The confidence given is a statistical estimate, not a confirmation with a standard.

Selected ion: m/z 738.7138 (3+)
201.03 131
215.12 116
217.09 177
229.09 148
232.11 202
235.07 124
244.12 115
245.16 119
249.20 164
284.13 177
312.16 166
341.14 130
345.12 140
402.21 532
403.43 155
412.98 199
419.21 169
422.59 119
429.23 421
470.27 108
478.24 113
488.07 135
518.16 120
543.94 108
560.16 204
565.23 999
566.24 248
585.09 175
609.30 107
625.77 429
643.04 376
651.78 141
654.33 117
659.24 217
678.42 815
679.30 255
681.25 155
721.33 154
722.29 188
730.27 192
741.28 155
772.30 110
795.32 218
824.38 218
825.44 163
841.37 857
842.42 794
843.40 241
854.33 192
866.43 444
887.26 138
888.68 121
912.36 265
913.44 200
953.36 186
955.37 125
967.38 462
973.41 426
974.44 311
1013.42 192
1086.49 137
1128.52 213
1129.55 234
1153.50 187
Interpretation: EAIRN(+0.98)GVTMLDTAYIYGIGR [highly likely, 90%]
Formula: C97H156N26O31S | Calculated mass: 2213.1151 Da | Explained intensity: 43% | Bond coverage: 13 of 19 | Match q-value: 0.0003 | Source protein: Aldo-keto reductase IolS (iolS, P46336) | Observed mass: 2213.120 Da | Order not fixed by the main ion series: E1-A2, I3-R4, N5-V7, T8-M9, G19-R20
What each peak is: b2 (201.03); y2 (232.11); y3 (345.12); y4 (402.21); b4 (470.27); b10²⁺ (543.94); y5 (565.23); y5 iso1 (566.24); b12²⁺ (651.78); y6 (678.42); y6 iso1 (679.30); b7 (741.28); b8-H2O or y7-NH3 (824.38); y7 (841.37); y8 (912.36); b9-H2O (955.37); b9 (973.41); b9 iso1 (974.44); y9 (1013.42); b10 (1086.49); y10 (1128.52)

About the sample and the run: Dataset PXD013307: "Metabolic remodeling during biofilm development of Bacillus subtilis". Species: Bacillus subtilis subsp. subtilis NCIB 3610 = ATCC 6051 = DSM 10. Cell pellets lysed in 6 M guanidine HCl with heating, methanol precipitation, reduction/alkylation (TCEP/CAA) in urea, overnight trypsin digestion, Strata-X desalting; peptides analysed by nanoLC-MS/MS on Orbitrap instruments. The sample: strain: NCIB 3610; material: pellicle biofilm cells; time: 28 h. Enzymatic digestion was performed using trypsin. Fragmentation used: HCD. Fragments were measured at unit resolution, so match them within 0.5 m/z.